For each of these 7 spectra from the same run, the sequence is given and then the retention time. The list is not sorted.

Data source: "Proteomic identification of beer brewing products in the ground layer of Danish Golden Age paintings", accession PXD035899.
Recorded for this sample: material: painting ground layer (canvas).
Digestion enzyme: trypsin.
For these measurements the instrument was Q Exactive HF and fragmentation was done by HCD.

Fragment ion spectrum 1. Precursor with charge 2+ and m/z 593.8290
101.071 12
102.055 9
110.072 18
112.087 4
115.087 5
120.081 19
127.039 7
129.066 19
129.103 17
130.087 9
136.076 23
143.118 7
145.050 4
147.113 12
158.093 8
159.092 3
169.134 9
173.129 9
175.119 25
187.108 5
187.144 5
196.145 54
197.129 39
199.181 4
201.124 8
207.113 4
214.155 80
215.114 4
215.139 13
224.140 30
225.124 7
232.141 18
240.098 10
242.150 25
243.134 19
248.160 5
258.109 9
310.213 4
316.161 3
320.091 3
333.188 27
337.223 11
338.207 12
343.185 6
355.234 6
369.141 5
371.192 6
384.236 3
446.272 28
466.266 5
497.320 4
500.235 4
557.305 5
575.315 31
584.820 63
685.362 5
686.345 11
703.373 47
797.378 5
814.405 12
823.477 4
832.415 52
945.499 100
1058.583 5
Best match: QILEQQ(+0.98)LTGR
ID confidence: firm
Lower-ranked matches: none
Interpreted peaks:
mz,ion
175.119,y1
232.141,y2
333.188,y3
446.272,y4
575.315,y5
703.373,y6
832.415,y7
945.499,y8
1058.583,y9
242.150,b2
355.234,b3
158.093,y1-NH3
215.114,y2-NH3
316.161,y3-NH3
557.305,y5-H2O
685.362,y6-H2O
686.345,y6-NH3
343.185,y6-H2O++
814.405,y7-H2O
224.140,b2-H2O
225.124,b2-NH3
337.223,b3-H2O
338.207,b3-NH3
466.266,b4-H2O
101.071,a1
214.155,a2
584.820,precursor-H2O++
187.144,int LT-CO
197.129,int LT-H2O
215.139,int LT
240.098,int EQ-H2O
243.134,int LE
258.109,int EQ
371.192,int LEQ
500.235,int LEQQ(+0.98)
102.055,Imm-E
112.087,Imm-R-NH3
Retention time: 31.0 min

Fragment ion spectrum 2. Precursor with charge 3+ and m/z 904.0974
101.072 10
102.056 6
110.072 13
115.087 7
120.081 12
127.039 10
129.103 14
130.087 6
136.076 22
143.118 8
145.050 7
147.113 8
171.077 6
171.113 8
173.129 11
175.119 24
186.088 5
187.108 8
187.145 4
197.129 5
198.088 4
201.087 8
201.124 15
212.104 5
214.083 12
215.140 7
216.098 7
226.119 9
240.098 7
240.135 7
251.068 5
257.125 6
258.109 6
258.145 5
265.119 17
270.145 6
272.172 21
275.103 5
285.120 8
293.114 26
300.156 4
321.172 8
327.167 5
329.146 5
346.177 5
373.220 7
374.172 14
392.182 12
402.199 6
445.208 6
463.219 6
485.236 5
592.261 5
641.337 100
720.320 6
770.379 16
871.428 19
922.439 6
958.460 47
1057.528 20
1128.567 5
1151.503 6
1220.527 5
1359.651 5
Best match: EYVAQ(+0.98)QTC(+57.02)GISISGSAVSTEPGNTPR
ID confidence: good
Lower-ranked matches: EYVAQQ(+0.98)TC(+57.02)GISISGSAVSTEPGNTPR - speculative
Interpreted peaks under the best match:
mz,ion
175.119,y1
272.172,y2
373.220,y3
641.337,y6
321.172,y6++
770.379,y7
871.428,y8
958.460,y9
1057.528,y10
1128.567,y11
1359.651,y14
293.114,b2
392.182,b3
463.219,b4
592.261,b5
720.320,b6
1151.503,b10
275.103,b2-H2O
374.172,b3-H2O
445.208,b4-H2O
1220.527,b11-H2O
102.056,a1
265.119,a2
143.118,int VA-CO
171.113,int VA
173.129,int IS-CO
187.108,int VS
198.088,int NT-H2O
201.087,int AQ(+0.98)
201.124,int IS
216.098,int NT
240.135,int GIS-H2O
258.109,int Q(+0.98)Q
258.145,int GIS
300.156,int VAQ(+0.98)
329.146,int AQ(+0.98)Q
101.072,Imm-Q
136.076,Imm-Y
Retention time: 36.2 min

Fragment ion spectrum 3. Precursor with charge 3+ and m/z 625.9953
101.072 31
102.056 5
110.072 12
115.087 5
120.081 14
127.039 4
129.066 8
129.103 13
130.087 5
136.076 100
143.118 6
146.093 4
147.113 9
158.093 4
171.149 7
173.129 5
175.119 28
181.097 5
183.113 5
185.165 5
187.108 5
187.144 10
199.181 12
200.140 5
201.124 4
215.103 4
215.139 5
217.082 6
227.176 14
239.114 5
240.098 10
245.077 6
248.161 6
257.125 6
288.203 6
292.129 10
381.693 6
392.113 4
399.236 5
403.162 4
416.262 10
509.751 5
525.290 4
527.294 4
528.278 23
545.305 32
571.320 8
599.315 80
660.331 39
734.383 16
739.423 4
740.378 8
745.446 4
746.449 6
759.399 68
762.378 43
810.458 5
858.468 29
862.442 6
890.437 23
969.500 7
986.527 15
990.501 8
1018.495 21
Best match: RELEAYQQVVDQ(+0.98)QLR
ID confidence: good
Lower-ranked matches: none
Interpreted peaks:
mz,ion
175.119,y1
288.203,y2
416.262,y3
545.305,y4
660.331,y5
759.399,y6
858.468,y7
986.527,y8
399.236,b3
528.278,b4
599.315,b5
762.378,b6
381.693,b6++
890.437,b7
1018.495,b8
509.751,b8++
158.093,y1-NH3
527.294,y4-H2O
969.500,y8-NH3
571.320,a5
734.383,a6
862.442,a7
990.501,a8
187.108,int VD-CO
215.103,int VD
217.082,int DQ(+0.98)-CO
245.077,int DQ(+0.98)
257.125,int QQ
292.129,int YQ
101.072,Imm-Q
102.056,Imm-E
136.076,Imm-Y
Retention time: 35.2 min

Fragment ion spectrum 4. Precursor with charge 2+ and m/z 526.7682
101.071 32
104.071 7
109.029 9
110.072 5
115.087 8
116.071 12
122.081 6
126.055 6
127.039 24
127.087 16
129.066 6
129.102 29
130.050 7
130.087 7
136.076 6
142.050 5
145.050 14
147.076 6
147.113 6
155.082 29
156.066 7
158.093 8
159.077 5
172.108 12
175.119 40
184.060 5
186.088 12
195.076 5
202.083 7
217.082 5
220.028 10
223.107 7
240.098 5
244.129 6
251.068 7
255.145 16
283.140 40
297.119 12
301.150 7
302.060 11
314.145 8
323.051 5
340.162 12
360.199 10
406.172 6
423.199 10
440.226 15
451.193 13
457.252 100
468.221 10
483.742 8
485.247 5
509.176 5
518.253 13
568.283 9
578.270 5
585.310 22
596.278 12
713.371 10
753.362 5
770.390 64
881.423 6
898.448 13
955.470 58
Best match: PGQGQQPGQR
ID confidence: firm
Lower-ranked matches: none
Interpreted peaks:
mz,ion
175.119,y1
360.199,y3
457.252,y4
585.310,y5
713.371,y6
770.390,y7
898.448,y8
955.470,y9
155.082,b2
283.140,b3
340.162,b4
468.221,b5
596.278,b6
158.093,y1-NH3
440.226,y4-NH3
568.283,y5-NH3
753.362,y7-NH3
881.423,y8-NH3
451.193,b5-NH3
578.270,b6-H2O
127.087,a2
255.145,a3
518.253,precursor-NH3++
186.088,int GQ
314.145,int QGQ
101.071,Imm-Q
Retention time: 6.2 min

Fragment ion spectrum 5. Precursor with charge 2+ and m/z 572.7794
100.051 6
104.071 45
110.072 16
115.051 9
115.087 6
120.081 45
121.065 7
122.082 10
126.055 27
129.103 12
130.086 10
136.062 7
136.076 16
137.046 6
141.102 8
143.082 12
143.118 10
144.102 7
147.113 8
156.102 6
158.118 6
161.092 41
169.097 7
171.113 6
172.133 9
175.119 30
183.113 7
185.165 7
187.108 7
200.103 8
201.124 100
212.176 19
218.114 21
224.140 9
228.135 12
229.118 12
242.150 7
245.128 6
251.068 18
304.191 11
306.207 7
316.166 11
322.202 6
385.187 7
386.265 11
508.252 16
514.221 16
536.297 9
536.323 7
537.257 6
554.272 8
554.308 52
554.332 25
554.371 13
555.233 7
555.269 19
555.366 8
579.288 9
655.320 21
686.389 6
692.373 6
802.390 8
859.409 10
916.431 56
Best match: DLGGFFGFQ(+0.98)R
ID confidence: good
Lower-ranked matches: none
Interpreted peaks:
mz,ion
175.119,y1
508.252,y4
655.320,y5
802.390,y6
859.409,y7
916.431,y8
229.118,b2
201.124,a2
228.135,int LGG
120.081,Imm-F
Retention time: 54.5 min

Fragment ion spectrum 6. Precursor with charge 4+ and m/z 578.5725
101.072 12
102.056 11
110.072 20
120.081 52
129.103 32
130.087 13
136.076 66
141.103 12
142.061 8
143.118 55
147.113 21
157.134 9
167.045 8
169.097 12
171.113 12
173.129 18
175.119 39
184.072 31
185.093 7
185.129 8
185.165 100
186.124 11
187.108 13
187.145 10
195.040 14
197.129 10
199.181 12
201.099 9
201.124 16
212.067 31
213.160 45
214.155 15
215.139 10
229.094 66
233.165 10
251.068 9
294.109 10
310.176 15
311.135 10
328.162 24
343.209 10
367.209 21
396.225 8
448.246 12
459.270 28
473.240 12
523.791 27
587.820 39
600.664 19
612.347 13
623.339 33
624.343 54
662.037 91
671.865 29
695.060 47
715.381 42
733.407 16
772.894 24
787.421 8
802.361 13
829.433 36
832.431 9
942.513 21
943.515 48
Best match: NNVIAK(+14.02)LDSPAQELTFGRPAR
ID confidence: good
Lower-ranked matches: none
Interpreted peaks:
mz,ion
175.119,y1
343.209,y3
459.270,y8++
523.791,y9++
587.820,y10++
623.339,y11++
671.865,y12++
448.246,y12+++
715.381,y13++
772.894,y14++
829.433,y15++
600.664,y16+++
624.343,y17+++
662.037,y18+++
695.060,y19+++
229.094,b2
328.162,b3
787.421,y7-NH3
212.067,b2-NH3
311.135,b3-NH3
201.099,a2
141.103,int PA-CO
157.134,int IA-CO
169.097,int PA
185.093,int SP
185.129,int IA
185.165,int VI-CO
187.145,int LT-CO
197.129,int LT-H2O
213.160,int VI
214.155,int AK(+14.02)
215.139,int LT
101.072,Imm-Q
102.056,Imm-E
120.081,Imm-F
Retention time: 38.4 min

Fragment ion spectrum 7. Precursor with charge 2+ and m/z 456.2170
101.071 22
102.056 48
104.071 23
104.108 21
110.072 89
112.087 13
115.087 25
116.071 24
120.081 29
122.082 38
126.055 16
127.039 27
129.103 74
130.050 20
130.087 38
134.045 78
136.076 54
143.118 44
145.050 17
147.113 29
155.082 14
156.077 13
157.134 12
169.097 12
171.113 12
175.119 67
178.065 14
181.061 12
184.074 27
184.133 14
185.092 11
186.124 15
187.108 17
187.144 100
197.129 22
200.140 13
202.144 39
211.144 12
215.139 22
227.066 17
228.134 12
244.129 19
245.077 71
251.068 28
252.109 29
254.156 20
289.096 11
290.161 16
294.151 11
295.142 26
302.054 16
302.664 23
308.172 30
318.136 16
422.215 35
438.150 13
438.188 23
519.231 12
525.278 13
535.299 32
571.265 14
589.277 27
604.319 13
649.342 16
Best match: GIHNLNED
ID confidence: firm
Lower-ranked matches: none
Interpreted peaks:
mz,ion
134.045,y1
171.113,b2
308.172,b3
422.215,b4
535.299,b5
649.342,b6
245.077,y2-H2O
290.161,b3-H2O
143.118,a2
102.056,Imm-E
110.072,Imm-H
Retention time: 14.1 min